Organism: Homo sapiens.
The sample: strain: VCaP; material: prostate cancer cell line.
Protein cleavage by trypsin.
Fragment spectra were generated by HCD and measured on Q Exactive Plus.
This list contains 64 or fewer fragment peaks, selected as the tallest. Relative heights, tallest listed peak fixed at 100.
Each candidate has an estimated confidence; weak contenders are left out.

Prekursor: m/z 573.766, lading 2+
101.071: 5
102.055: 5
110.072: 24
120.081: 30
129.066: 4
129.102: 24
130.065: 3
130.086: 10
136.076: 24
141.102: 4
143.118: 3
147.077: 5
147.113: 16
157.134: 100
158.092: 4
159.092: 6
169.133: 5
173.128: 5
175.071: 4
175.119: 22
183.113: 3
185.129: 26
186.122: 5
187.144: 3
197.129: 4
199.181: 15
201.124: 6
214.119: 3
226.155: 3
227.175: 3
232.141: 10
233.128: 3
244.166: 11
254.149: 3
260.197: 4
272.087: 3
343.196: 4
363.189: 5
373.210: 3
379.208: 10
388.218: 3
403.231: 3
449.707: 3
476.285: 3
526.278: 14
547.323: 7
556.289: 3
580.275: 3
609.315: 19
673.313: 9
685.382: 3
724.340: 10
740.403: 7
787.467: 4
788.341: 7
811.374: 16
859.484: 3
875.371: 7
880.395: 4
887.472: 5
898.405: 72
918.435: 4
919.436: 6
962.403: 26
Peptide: AISSDM(+15.99)FFGR
Conf.: high
Molecular formula: C50H75N13O16S | Backbone bonds with an ion: 8 of 9 | Protein: ADP-ribosylation factor GTPase-activating protein 2 (ARFGAP2, Q8N6H7) | Residues: 430-439 | Precursor neutral mass: 1145.517 Da
Explained peaks:
y1 175.12
y2 232.14
y3 379.21
y4 526.28
y5 673.31
y6 788.34
y7 875.37
y8 962.40
b2 185.13
y1-NH3 158.09
y5-CH4SO 609.32
y6-CH4SO 724.34
y7-CH4SO 811.37
y8-CH4SO 898.41
b3-H2O 254.15
a2 157.13
a3 244.17
internal SS-CO 147.08
internal IS-CO 173.13
internal SS 175.07
internal IS-H2O 183.11
internal IS 201.12
F immonium 120.08